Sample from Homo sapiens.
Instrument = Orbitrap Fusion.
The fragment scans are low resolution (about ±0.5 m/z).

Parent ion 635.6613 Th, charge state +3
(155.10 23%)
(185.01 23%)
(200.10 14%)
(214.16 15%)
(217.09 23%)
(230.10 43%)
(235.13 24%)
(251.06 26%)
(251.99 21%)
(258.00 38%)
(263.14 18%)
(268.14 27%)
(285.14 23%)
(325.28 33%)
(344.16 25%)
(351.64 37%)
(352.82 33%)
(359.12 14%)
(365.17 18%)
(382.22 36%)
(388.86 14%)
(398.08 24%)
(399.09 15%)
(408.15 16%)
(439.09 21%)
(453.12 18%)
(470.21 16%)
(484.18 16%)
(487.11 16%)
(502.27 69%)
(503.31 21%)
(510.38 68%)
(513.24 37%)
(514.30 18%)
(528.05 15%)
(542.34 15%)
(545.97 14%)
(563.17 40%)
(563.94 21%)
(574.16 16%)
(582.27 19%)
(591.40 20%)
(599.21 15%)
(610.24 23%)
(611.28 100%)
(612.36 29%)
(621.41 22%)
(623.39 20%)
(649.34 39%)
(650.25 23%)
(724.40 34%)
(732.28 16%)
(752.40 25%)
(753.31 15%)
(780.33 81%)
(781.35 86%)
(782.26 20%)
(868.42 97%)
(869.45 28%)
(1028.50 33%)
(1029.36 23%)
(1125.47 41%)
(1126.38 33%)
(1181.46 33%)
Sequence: K(+8.01)DIHFMPC(+57.02)SGLTGANIK(+8.01) (tentative, 50%); else K(+8.01)DIHFMPC(+57.02)SGLTGANLK(+8.01) (tentative, 50%)
Mass alone cannot separate the I and L versions.
Ion assignments, taking the likeliest candidate:
(155.10 23%) y(1)+
(185.01 23%) n/a
(200.10 14%) n/a
(214.16 15%) n/a
(217.09 23%) n/a
(230.10 43%) n/a
(235.13 24%) b(2)-NH3+
(251.06 26%) n/a
(251.99 21%) n/a
(258.00 38%) n/a
(263.14 18%) n/a
(268.14 27%) y(2)+
(285.14 23%) n/a
(325.28 33%) b(5)++
(344.16 25%) n/a
(351.64 37%) n/a
(352.82 33%) n/a
(359.12 14%) n/a
(365.17 18%) b(3)+
(382.22 36%) y(3)+
(388.86 14%) n/a
(398.08 24%) n/a
(399.09 15%) n/a
(408.15 16%) n/a
(439.09 21%) b(7)++
(453.12 18%) y(4)+
(470.21 16%) n/a
(484.18 16%) b(4)-H2O+
(487.11 16%) n/a
(502.27 69%) b(4)+
(503.31 21%) b(4)+ isotope
(510.38 68%) y(5)+
(513.24 37%) n/a
(514.30 18%) n/a
(528.05 15%) n/a
(542.34 15%) n/a
(545.97 14%) n/a
(563.17 40%) y(11)++ or b(9)++
(563.94 21%) n/a
(574.16 16%) n/a
(582.27 19%) b(10)-H2O++
(591.40 20%) b(10)++
(599.21 15%) n/a
(610.24 23%) n/a
(611.28 100%) y(6)+
(612.36 29%) y(6)+ isotope
(621.41 22%) n/a
(623.39 20%) n/a
(649.34 39%) b(5)+
(650.25 23%) n/a
(724.40 34%) y(7)+
(732.28 16%) n/a
(752.40 25%) n/a
(753.31 15%) n/a
(780.33 81%) b(6)+
(781.35 86%) y(8)+
(782.26 20%) y(8)+ isotope
(868.42 97%) y(9)+
(869.45 28%) y(9)+ isotope
(1028.50 33%) y(10)+
(1029.36 23%) y(10)+ isotope
(1125.47 41%) y(11)+
(1126.38 33%) y(11)+ isotope
(1181.46 33%) b(10)+